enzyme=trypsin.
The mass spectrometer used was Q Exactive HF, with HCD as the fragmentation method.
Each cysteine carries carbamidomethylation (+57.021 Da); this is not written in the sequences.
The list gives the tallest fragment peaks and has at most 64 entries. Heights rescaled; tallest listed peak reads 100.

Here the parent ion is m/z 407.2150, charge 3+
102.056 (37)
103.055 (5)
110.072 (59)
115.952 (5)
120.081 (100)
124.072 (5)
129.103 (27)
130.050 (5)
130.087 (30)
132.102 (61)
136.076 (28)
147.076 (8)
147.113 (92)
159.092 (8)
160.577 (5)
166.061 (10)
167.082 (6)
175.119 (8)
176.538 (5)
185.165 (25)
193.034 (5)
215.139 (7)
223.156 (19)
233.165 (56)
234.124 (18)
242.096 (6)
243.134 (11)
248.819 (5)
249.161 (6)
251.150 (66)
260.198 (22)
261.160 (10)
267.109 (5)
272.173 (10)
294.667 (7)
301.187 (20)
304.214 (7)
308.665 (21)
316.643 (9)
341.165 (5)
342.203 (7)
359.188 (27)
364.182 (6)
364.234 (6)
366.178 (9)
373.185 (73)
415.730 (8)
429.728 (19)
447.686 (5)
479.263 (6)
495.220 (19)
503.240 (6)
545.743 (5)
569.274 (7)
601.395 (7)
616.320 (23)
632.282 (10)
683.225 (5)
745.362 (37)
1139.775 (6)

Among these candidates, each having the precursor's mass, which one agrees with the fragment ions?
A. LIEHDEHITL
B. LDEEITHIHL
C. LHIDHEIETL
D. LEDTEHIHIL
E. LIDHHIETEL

LHIDHEIETL (C).

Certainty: 0.99
Labelled peaks: 102.056 E immonium | 110.072 H immonium | 132.102 y(1) | 215.139 y(2)-H2O | 223.156 a(2) | 251.150 b(2) | 308.665 b(5)^2 | 364.182 b(6)-H2O^2 | 364.234 b(3) | 366.178 internal-HID | 373.185 b(6)^2 | 429.728 b(7)^2 | 479.263 b(4) | 495.220 internal-IDHE | 503.240 internal-HIDH | 616.320 b(5) | 745.362 b(6)